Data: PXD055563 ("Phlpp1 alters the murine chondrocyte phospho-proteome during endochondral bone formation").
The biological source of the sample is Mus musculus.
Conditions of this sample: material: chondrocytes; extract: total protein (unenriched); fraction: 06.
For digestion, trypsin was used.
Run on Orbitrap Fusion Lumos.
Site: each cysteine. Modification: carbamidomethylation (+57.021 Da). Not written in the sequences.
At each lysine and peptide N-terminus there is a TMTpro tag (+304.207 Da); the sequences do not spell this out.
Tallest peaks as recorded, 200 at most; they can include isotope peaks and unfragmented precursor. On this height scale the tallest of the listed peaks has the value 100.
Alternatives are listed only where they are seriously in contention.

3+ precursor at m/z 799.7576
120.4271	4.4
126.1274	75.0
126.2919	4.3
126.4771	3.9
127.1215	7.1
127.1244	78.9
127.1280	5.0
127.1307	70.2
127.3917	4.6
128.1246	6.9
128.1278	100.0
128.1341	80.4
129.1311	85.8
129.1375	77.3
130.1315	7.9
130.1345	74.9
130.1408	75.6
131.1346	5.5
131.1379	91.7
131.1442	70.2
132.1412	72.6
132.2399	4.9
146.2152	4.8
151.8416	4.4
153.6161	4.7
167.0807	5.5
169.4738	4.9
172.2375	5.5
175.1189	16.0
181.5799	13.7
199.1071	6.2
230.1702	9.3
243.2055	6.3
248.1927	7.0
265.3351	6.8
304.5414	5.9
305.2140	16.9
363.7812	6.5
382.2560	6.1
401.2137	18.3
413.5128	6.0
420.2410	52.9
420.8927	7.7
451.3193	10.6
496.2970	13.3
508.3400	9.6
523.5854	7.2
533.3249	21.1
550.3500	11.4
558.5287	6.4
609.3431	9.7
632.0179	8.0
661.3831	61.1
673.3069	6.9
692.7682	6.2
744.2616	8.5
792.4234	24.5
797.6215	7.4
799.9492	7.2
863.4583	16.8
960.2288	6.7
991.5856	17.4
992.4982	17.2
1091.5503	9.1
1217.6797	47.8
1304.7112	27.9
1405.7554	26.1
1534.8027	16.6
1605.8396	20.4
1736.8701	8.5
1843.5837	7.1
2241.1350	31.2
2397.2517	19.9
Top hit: DIQMAETSPEGTKPER
How sure: 0.99
Modifications: only the fixed ones
Elemental formula: C89[13C]14H171N23[15N]4O35S
Error: +0.3 ppm
Share of listed intensity explained: 84%
Bonds covered: 11 of 15
From protein: ATPase MORC2A (Morc2a, Q69ZX6)
Protein positions: 222-237
Species: Mus musculus
Neutral mass: 2396.251 Da
Order taken from the database: P9-E10, G11-K13, P14-E15
Peak identities:
175.1189,y1
401.2137,y3
991.5856,y6
496.2970,y6^2+
1217.6797,y8
609.3431,y8^2+
1304.7112,y9
1405.7554,y10
1534.8027,y11
1605.8396,y12
1736.8701,y13
420.2410,b1
533.3249,b2
661.3831,b3
792.4234,b4
863.4583,b5
992.4982,b6
2397.2517,parent
305.2140,whole tag
126.1274,reporter ion
127.1215,reporter ion
127.1244,reporter ion
127.1280,reporter ion
127.1307,reporter ion
128.1246,reporter ion
128.1278,reporter ion
128.1341,reporter ion
129.1311,reporter ion
129.1375,reporter ion
130.1315,reporter ion
130.1345,reporter ion
130.1408,reporter ion
131.1346,reporter ion
131.1379,reporter ion
131.1442,reporter ion
132.1412,reporter ion